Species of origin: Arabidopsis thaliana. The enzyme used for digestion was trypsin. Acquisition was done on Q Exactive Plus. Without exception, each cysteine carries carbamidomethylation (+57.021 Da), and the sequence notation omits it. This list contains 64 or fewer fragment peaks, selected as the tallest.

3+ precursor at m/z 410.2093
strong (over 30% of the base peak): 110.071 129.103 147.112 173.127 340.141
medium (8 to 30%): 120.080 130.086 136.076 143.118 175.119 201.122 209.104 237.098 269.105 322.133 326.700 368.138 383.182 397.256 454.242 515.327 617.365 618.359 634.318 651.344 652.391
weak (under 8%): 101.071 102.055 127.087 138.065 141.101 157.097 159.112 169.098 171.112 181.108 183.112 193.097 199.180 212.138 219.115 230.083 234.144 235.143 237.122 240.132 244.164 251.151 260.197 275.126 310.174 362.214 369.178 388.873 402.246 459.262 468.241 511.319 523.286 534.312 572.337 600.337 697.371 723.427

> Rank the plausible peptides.
M(ox)GVEVYHHLK 99%

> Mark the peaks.
110.071 is immonium H, 129.103 is y1-H2O, 147.112 is y1, 136.076 is immonium Y, 130.086 is y1-NH3, 397.256 is y3, 454.242 is y7-H2O 2+, 534.312 is y4, 102.055 is immonium E, 468.241 is b5-CH4SO, 697.371 is y5, 369.178 is b4-CH4SO, 260.197 is y2, 240.132 is b3-CH4SO, 388.873 is precursor-CH4SO 3+

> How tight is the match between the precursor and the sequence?
The theoretical value, m/z 410.2096, yields a relative error of -0.8 ppm.

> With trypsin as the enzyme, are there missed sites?
No.

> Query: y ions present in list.
y1, y2, y3, y4 and y5.

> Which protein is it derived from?
Bifunctional enolase 2/transcriptional activator (ENO2, P25696), residues 189 to 198 (other genes whose proteins hold it: 2).